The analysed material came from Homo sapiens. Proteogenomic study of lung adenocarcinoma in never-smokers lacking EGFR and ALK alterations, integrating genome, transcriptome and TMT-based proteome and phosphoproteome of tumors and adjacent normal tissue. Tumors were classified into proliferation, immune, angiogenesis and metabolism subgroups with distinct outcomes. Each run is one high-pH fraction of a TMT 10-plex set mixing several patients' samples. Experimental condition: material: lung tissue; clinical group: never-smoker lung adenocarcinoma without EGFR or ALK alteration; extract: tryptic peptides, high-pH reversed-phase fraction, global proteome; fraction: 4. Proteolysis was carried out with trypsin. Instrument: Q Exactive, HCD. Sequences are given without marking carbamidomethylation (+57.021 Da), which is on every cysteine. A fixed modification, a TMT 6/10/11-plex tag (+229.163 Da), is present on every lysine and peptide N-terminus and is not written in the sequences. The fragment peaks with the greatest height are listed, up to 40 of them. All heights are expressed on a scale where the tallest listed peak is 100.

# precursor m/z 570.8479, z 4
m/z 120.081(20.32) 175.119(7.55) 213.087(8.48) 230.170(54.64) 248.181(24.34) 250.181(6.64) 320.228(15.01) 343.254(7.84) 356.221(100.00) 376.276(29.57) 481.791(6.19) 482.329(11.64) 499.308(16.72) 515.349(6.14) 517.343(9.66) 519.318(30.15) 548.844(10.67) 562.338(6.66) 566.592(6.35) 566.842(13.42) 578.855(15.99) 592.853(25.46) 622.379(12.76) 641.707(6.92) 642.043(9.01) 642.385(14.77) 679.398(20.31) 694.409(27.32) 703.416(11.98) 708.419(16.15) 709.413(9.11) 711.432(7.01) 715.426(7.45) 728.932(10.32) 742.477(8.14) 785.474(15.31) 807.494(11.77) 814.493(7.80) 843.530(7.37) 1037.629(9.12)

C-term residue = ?
Lysine, written K.

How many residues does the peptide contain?
Peptide length = 15 residues.

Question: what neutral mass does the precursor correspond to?
2279.362 Da, the result of (m/z minus 1.00728) times 4.

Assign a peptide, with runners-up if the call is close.
IRPDIVNFVHTNLRK (0.99)

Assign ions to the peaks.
{"imm(F)": 120.081, "internal-PD": 213.087, "cleaved tag": 230.170, "b2++": 250.181, "b1+": 343.254, "b4++": 356.221, "y1+": 376.276, "b2-NH3+": 482.329, "y6++": 499.308, "y2-NH3+": 515.349, "b7++": 519.318, "y7++": 548.844, "precursor-NH3++++": 566.592, "precursor-NH3++++ isotope": 566.842, "b8++": 592.853, "y8++": 622.379, "b9++": 642.385, "y9++": 679.398, "b4-NH3+": 694.409, "b4+": 711.432, "y10++": 728.932, "y4-NH3+": 742.477, "y11++": 785.474, "b5-NH3+": 807.494, "y5-NH3+": 843.530, "b7+": 1037.629}